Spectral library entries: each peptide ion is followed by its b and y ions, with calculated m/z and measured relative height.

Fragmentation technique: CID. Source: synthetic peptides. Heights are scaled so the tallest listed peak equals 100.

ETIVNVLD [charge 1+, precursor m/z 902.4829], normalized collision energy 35
[344.182:1] b3+
[443.250:5] b4+
[460.240:12] y4+
[557.293:20] b5+
[559.309:12] y5+
[656.361:100] b6+
[672.393:5] y6+
[769.445:78] b7+
[773.440:2] y7+

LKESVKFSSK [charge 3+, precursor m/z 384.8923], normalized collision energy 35
[147.113:3] y1+
[234.145:6] y2+
[242.186:9] b2+
[279.168:1] b5++
[298.674:6] y5++
[321.177:10] y3+
[343.216:4] b6++
[348.208:3] y6++
[371.229:6] b3+
[391.724:8] y7++
[416.750:2] b7++
[456.245:100] y8++
[458.261:3] b4+
[460.266:4] b8++
[468.245:32] y4+
[503.782:8] b9++
[520.293:90] y9++
[557.329:9] b5+
[596.340:6] y5+
[685.424:2] b6+
[695.409:2] y6+
[782.441:3] y7+
[911.483:3] y8+

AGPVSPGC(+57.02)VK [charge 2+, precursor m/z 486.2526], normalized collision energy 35
[226.119:4] b3+
[325.187:12] b4+
[412.219:15] b5+
[422.223:100] y8++
[450.734:7] y9++
[463.233:1] y4+
[560.286:32] y5+
[647.318:41] y6+
[726.324:1] b8+
[746.387:3] y7+
[825.392:2] b9+
[843.439:1] y8+

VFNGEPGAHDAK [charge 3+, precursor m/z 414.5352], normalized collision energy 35
[218.150:12] y2+
[247.144:25] b2+
[348.177:16] y7++
[361.187:4] b3+
[441.209:16] y9++
[470.236:1] y4+
[498.231:100] y10++
[512.728:16] b10++
[547.251:3] b5+
[548.246:1] b11++
[571.765:42] y11++
[695.347:21] y7+

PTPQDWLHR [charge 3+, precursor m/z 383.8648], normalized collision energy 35
[156.593:1] y2++
[175.119:3] y1+
[199.108:17] b2+
[213.135:1] y3++
[306.174:20] y4++
[312.178:12] y2+
[363.688:4] y5++
[424.219:2] b4+
[425.262:11] y3+
[427.717:2] y6++
[476.243:100] y7++
[526.767:16] y8++
[539.246:9] b5+
[611.341:3] y4+
[725.325:2] b6+
[726.368:5] y5+

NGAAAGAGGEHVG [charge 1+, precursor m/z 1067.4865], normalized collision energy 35
[498.231:1] y5+
[555.252:5] y6+
[626.289:4] y7+
[683.311:12] y8+
[754.348:6] y9+
[756.327:5] b10+
[825.385:3] y10+
[893.386:48] b11+
[992.454:100] b12+

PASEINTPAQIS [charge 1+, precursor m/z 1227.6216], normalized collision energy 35
[498.256:4] b5+
[515.282:10] y5+
[612.299:8] b6+
[616.330:5] y6+
[713.346:21] b7+
[730.373:5] y7+
[810.399:2] b8+
[843.457:2] y8+
[881.436:7] b9+
[1009.495:25] b10+
[1059.532:3] y10+
[1122.579:100] b11+